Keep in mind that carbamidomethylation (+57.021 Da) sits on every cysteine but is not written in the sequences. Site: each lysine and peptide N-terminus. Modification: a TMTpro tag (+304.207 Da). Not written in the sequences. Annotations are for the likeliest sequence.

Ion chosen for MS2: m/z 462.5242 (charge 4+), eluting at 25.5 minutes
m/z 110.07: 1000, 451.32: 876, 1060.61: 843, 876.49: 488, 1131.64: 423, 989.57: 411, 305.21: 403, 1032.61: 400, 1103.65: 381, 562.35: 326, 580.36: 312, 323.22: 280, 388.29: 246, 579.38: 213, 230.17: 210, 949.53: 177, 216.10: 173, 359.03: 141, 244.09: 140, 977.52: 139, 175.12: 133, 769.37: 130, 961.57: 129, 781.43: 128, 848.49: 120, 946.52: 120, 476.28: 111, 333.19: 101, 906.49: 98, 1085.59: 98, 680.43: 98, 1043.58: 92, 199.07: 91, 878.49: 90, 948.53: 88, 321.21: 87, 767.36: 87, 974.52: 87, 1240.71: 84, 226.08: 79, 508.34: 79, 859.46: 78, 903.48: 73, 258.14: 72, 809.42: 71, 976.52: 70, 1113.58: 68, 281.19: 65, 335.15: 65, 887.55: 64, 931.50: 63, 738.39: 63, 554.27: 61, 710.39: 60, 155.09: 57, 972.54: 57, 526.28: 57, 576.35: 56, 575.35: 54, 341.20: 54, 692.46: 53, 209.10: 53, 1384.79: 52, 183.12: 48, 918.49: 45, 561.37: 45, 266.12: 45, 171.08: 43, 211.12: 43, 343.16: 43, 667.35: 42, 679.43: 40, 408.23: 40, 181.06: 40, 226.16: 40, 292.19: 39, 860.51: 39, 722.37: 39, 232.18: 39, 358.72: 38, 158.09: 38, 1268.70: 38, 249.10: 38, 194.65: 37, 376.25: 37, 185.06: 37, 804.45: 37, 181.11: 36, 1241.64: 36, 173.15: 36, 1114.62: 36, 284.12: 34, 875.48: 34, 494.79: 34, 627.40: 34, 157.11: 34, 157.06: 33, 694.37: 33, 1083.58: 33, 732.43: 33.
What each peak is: [(451.32, "y1 +K"), (226.16, "y1^2+"), (579.38, "y2 +Q"), (358.72, "y3^2+ +H"), (876.49, "b5"), (989.57, "b6 +L"), (1060.61, "b7 +A"), (1131.64, "b8 +A"), (1268.70, "b9 +H"), (561.37, "y2-H2O"), (562.35, "y2-NH3"), (859.46, "b5-NH3"), (972.54, "b6-NH3"), (1043.58, "b7-NH3"), (1114.62, "b8-NH3"), (848.49, "a5"), (961.57, "a6"), (1032.61, "a7"), (1103.65, "a8"), (1240.71, "a9"), (110.07, "imm. H"), (305.21, "tag ion")]
Best hit: RAQSELAAHQK
Match confidence: 0.99
Competing matches: none
Modifications: only the fixed ones
Elemental formula: C67[13C]14H137N21[15N]4O23
Error: +0.4 ppm
Bond coverage: 6 of 10
Organism: Mus musculus
Observed mass: 1846.068 Da

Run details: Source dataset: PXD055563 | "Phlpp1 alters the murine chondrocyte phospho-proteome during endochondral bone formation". Species of origin: Mus musculus. Proteolytic enzyme: trypsin. Spectra were acquired on Orbitrap Fusion Lumos.